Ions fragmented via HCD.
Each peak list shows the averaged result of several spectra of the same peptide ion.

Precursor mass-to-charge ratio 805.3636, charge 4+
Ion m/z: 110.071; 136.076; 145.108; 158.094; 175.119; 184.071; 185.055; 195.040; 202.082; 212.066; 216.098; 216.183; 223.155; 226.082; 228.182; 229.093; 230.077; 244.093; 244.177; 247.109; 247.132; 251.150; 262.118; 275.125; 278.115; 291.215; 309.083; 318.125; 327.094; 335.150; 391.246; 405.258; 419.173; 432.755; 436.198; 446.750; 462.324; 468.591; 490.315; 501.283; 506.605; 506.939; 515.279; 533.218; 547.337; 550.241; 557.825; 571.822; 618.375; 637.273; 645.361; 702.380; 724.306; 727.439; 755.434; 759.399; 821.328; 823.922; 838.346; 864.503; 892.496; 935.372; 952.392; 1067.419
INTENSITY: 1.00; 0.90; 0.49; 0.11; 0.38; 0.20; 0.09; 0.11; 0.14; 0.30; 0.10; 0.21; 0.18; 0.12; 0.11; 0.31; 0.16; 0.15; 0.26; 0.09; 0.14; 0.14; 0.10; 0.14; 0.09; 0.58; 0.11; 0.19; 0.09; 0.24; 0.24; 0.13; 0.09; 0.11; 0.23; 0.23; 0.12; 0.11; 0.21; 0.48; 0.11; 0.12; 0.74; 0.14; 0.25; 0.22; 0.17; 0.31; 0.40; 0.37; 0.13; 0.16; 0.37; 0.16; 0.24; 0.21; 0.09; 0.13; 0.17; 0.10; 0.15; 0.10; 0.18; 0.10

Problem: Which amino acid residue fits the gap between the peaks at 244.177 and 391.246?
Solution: gap=147.069; residue=phenylalanine (F); residue mass=147.068

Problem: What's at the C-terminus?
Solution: R, arginine.

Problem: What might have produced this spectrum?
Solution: (+144.10)-VFVGAHHHIFNNEYNNNDNNSSNTC(+57.02)R
Probability: 99%
Next best: none

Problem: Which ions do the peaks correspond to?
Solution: 110.071 (imm. H); 136.076 (imm. Y); 515.279 (b8(2+)); 145.108 (intact tag); 618.375 (b5); 175.119 (y1); 637.273 (y5); 724.306 (y6); 229.093 (int. NN); 571.822 (b9(2+)); 244.177 (b1); 547.337 (b4); 755.434 (b6); 335.150 (y2); 391.246 (b2); 436.198 (y3); 446.750 (b7(2+)); 550.241 (y4); 759.399 (b12(2+)); 490.315 (b3); 216.183 (a1); 184.071 (int. NS-H2O); 318.125 (y2-NH3); 223.155 (int. HI-CO); 952.392 (y8); 838.346 (y7); 230.077 (int. ND); 702.380 (b11(2+)); 727.439 (a6); 892.496 (b7); 244.093 (int. NE); 251.150 (int. HI); 247.132 (int. HH-CO); 202.082 (int. NS); 275.125 (int. HH); 533.218 (y4-NH3); 645.361 (b10(2+)); 823.922 (b13(2+)); 226.082 (int. NE-H2O); 462.324 (a3); 506.939 (b12(3+) 13C); 506.605 (b12(3+)); 158.094 (y1-NH3); 468.591 (b11(3+)); 216.098 (int. NT); 1067.419 (y9); 864.503 (a7); 262.118 (int. FN); 935.372 (y8-NH3); 821.328 (y7-NH3); 419.173 (y3-NH3); 278.115 (int. YN)

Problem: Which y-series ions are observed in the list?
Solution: y1, y2, y3, y4, y5, y6, y7, y8 and y9.

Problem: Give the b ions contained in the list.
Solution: b1, b2, b3, b4, b5, b6, b7, b8, b9, b10, b11, b12 and b13.

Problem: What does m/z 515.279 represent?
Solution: m/z 515.279: b8(2+), the first 8 residues (VFVGAHHH), charge 2+.